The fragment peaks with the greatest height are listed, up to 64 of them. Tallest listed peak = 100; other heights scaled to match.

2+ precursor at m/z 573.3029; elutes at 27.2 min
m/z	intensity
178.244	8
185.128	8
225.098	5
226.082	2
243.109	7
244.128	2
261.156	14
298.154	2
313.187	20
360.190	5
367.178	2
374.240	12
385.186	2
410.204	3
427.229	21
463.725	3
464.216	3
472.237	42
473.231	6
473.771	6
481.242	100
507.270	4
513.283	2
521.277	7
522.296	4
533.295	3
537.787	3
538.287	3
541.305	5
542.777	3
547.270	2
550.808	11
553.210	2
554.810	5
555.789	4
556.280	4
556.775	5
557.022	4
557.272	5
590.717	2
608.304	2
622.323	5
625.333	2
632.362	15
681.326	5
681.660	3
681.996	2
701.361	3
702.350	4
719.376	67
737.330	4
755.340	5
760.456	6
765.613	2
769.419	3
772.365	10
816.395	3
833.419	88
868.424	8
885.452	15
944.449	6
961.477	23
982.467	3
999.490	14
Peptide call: AIQNPTM[+15.9949]INK
P(correct): 99%
Could also be: none
Modifications: oxidation on M7
Calculated mass: 1144.5910 Da
Matched intensity: 79%
Backbone bonds with an ion: 9 of 9
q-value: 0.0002
Protein match: Transcription factor Sp2 (SP2, Q02086)
Position in protein: 113-122
Protein's organism: Homo sapiens
Fragment ions:
185.128  b2
243.109  internal QN
244.128  y2-NH3
261.156  y2
313.187  b3
360.190  y6++
374.240  y3
410.204  b4-NH3
427.229  b4
472.237  y8-H2O++
481.242  y8++
521.277  y4
537.787  y9++
538.287  y9++ 13C
541.305  precursor-CH4SO++
608.304  b6-NH3
622.323  y5
625.333  b6
701.361  y6-H2O
702.350  y6-NH3
719.376  y6
755.340  b7-NH3
769.419  y7-CH4SO
772.365  b7
816.395  y7-NH3
833.419  y7
868.424  b8-NH3
885.452  b8
944.449  y8-NH3
961.477  y8
982.467  b9-NH3
999.490  b9

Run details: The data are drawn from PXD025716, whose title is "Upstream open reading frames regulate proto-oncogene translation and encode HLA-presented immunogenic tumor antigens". Origin (species): Homo sapiens. Sample details: material: CD34-enriched hematopoietic progenitor cells from mobilized blood; clinical group: benign (no hematological malignancy); extract: HLA class I peptides (W6/32 immunoaffinity); method: nano-LC-MS/MS, Orbitrap Fusion Lumos, CID, positive. Enzyme field: none; sample not digested. Fragmentation: CID.